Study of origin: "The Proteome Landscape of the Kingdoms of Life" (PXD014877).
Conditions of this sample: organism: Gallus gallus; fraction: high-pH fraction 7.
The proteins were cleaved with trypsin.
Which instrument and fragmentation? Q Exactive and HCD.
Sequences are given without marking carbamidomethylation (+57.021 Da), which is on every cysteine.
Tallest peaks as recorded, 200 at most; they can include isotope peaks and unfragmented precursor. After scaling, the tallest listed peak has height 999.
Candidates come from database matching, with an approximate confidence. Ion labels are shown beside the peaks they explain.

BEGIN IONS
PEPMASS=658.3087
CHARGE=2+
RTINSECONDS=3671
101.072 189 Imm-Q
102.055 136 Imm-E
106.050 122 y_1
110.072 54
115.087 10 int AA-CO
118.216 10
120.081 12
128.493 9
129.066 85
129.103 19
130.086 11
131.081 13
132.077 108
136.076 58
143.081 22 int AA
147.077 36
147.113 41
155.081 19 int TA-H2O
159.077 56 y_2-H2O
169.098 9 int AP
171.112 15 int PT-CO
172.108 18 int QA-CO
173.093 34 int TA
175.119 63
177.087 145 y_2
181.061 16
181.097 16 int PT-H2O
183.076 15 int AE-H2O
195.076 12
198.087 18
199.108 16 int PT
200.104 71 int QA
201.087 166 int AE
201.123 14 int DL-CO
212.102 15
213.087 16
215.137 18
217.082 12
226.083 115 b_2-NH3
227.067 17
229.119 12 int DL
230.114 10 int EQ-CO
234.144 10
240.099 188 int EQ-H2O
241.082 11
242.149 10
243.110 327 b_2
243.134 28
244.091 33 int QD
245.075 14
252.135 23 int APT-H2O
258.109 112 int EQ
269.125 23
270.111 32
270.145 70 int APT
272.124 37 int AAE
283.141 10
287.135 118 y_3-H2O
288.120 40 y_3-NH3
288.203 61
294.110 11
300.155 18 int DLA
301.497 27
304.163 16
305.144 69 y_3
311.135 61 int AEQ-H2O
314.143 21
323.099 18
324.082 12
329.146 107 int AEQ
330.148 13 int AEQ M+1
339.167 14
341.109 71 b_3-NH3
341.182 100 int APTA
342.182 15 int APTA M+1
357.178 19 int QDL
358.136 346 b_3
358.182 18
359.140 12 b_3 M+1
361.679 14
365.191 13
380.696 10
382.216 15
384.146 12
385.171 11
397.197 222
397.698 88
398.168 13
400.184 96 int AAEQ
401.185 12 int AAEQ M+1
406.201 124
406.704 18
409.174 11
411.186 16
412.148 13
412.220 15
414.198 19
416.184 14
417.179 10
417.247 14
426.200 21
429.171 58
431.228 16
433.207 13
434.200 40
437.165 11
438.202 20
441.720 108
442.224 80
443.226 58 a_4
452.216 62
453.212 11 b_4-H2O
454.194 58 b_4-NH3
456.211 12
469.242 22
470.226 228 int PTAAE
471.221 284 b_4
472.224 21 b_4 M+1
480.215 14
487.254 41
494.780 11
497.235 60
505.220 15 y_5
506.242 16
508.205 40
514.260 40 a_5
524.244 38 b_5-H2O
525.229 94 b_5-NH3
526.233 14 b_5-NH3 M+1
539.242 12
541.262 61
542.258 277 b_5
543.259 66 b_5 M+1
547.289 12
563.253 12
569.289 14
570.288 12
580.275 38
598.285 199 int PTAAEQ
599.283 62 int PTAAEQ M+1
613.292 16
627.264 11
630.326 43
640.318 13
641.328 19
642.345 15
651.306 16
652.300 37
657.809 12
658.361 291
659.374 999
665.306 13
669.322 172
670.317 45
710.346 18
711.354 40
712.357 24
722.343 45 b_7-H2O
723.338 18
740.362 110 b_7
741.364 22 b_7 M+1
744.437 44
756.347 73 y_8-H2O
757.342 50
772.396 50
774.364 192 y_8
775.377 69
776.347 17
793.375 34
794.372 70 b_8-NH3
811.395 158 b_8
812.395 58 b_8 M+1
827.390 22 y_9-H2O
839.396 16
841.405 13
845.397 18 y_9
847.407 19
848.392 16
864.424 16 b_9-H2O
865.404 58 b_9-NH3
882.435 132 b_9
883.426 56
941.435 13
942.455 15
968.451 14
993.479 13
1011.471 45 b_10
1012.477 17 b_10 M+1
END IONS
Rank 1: NQDLAPTAAEQAS (confidence 99%)
Share of listed intensity explained: 54% | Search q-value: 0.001 | Source protein: Interleukin enhancer binding factor 2 (ILF2, A0A8V1A7Y0) | Measured neutral mass: 1314.603 Da | Order not shown by the fragments: N1-Q2, P6-T7